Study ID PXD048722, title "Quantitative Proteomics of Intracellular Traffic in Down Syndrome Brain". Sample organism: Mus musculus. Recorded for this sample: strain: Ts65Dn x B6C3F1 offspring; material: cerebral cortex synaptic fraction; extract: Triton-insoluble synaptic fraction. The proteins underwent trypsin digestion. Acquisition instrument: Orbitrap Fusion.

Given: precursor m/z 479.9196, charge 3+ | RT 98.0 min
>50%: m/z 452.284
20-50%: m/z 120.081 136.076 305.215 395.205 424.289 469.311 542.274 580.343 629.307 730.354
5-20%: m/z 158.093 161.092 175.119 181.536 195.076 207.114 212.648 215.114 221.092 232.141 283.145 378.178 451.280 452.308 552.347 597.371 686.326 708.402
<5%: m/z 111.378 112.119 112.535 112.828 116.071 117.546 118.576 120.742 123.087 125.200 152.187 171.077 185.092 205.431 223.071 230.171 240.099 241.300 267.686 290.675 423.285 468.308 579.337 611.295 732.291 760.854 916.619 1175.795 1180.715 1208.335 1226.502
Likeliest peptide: (tmtpro)-FQQTSFYGR
Estimated probability: 99%
Next best: none close
Modifications: a TMTpro tag on the N-terminus; Precursor mass error: -0.2 ppm; Explained intensity: 69%; Bonds covered: 8 of 8; From protein: Sideroflexin-5 (Sfxn5, Q925N0); Location: 34-42; Order not shown by the fragments: none
Assigned peaks: 175.119 [y1]; 232.141 [y2]; 395.205 [y3]; 542.274 [y4]; 629.307 [y5]; 730.354 [y6]; 452.284 [b1]; 580.343 [b2]; 708.402 [b3]; 158.093 [y1-NH3]; 215.114 [y2-NH3]; 378.178 [y3-NH3]; 611.295 [y5-H2O]; 424.289 [a1]; 552.347 [a2]; 221.092 [int YG]; 120.081 [Imm-F]; 136.076 [Imm-Y]; 305.215 [tag ion]